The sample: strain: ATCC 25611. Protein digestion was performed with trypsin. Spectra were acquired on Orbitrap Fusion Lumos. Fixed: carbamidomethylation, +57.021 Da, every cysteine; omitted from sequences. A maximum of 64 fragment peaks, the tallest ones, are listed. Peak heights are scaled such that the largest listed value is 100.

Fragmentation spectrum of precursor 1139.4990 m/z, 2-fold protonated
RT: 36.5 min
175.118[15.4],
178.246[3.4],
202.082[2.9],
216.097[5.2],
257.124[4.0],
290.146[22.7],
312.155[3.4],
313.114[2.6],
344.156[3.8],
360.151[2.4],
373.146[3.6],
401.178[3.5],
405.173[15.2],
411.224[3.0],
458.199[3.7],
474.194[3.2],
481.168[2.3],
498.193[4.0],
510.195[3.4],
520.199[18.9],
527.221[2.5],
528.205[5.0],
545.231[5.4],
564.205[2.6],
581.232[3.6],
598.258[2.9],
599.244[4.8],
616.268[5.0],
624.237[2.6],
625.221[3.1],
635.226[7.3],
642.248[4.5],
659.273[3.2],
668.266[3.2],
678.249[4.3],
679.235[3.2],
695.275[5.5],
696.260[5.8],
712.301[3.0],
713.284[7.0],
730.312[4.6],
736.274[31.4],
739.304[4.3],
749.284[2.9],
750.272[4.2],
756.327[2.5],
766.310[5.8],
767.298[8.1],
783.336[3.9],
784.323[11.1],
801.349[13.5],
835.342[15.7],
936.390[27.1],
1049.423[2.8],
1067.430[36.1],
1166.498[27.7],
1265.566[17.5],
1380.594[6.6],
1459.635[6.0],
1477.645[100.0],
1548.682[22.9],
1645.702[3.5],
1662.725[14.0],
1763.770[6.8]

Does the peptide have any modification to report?
No modifications to list.

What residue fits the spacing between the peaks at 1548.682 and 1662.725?
The observed gap, 114.043, agrees with the residue mass of asparagine (N), 114.043.

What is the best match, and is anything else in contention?
AANSGNTNAPDVVMTVTDDDDR (0.99)

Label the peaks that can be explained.
175.118 y1
202.082 int. NS
216.097 int. NT
257.124 b3
290.146 y2
312.155 int. PDV
344.156 b4
360.151 int. SGNT
373.146 int. NSGN
401.178 b5
405.173 y3
411.224 int. PDVV
498.193 b6-NH3
520.199 y4
598.258 b7-H2O
599.244 b7-NH3
616.268 b7
635.226 y5
712.301 b8-H2O
713.284 b8-NH3
730.312 b8
736.274 y6
783.336 b9-H2O
784.323 b9-NH3
801.349 b9
835.342 y7
936.390 y8
1049.423 y9-H2O
1067.430 y9
1166.498 y10
1265.566 y11
1380.594 y12
1459.635 y13-H2O
1477.645 y13
1548.682 y14
1645.702 y15-NH3
1662.725 y15
1763.770 y16

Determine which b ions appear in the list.
b3, b4, b5, b7, b8 and b9.

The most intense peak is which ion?
At m/z 1477.645 the ion is y13, which denotes the last 13 residues (PDVVMTVTDDDDR), charge 1+.